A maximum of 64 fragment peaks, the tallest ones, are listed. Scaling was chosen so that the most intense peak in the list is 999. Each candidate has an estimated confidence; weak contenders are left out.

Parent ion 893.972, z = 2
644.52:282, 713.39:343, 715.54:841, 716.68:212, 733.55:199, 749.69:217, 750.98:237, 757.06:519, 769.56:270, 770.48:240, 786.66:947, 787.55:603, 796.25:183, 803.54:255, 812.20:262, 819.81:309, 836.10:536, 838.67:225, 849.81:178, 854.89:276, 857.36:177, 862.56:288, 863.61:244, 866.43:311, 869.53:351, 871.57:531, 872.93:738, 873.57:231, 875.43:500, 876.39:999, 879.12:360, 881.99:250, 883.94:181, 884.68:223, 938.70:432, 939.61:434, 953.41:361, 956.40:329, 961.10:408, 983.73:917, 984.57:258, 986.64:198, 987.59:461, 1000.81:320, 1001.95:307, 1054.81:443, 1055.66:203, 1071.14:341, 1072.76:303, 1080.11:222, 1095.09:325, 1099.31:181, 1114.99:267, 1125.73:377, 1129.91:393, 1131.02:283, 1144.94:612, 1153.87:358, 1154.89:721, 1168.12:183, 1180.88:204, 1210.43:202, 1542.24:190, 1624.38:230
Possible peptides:
* DGIMAAVETIAANGNIVK 90%
Calculated mass: 1785.9295 Da
Order not shown by the fragments: D1-V7, T9-I10, N13-K18
Annotation: 644.52 = y6 | 715.54 = y7 | 786.66 = y8 | 1000.81 = y10 | 1129.91 = y11 | 1072.76 = b11 | 1125.73 = b12-H2O | 769.56 = b8-H2O or y8-NH3 | 716.68 = y7 isotope | 1131.02 = y11 isotope

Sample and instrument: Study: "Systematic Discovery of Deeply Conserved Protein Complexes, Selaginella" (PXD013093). The sample was sourced from Selaginella moellendorffii. Sample conditions: run type: fraction series; material: green tissue; extract: native protein extract, size exclusion chromatography; fraction: SEC fraction 03. Enzyme: trypsin. Spectra were acquired on Orbitrap Fusion Lumos. Fragments were measured at unit resolution, so match them within 0.5 m/z.